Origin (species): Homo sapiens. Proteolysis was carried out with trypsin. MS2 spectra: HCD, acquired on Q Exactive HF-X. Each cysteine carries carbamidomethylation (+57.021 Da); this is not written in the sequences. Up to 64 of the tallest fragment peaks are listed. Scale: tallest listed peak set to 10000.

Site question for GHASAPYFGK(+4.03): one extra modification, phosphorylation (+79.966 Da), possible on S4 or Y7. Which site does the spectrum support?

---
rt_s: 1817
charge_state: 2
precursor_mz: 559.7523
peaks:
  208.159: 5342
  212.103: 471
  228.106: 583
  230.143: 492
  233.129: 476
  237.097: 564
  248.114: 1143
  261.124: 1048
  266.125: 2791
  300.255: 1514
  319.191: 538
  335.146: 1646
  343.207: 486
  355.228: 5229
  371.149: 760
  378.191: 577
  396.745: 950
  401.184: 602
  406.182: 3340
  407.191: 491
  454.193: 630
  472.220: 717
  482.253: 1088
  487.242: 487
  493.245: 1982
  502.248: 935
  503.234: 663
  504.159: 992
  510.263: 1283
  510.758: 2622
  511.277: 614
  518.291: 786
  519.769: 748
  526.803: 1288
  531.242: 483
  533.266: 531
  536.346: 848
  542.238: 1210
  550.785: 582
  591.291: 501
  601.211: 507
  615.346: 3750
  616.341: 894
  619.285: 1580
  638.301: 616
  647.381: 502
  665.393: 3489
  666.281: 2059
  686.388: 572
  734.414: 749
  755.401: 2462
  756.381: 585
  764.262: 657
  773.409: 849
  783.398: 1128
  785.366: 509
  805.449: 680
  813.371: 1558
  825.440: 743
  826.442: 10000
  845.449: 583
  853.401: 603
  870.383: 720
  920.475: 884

Localization to S4 is in line with b5 at 504.159, y4 at 518.291 and y5 at 615.346; localization to Y7 is not. Assigned site S4: GHAS(+79.97)APYFGK(+4.03).

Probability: 0.99
Annotated peaks: 208.16 = y2 | 233.13 = PY-CO internal | 248.11 = b3-H2O | 261.12 = PY internal | 266.13 = b3 | 335.15 = b4-H3PO4 | 355.23 = y3 | 406.18 = b5-H3PO4 | 407.19 = b8-H3PO4 2+ | 454.19 = y8-NH3 2+ | 482.25 = y9-H3PO4 2+ | 503.23 = b6-H3PO4 | 504.16 = b5 | 510.76 = precursor-H3PO4 2+ | 518.29 = y4 | 531.24 = y9 2+ | 601.21 = b6 | 615.35 = y5 | 686.39 = y6 | 755.40 = y7-H3PO4 | 813.37 = b8-H3PO4 | 826.44 = y8-H3PO4 | 870.38 = b9-H3PO4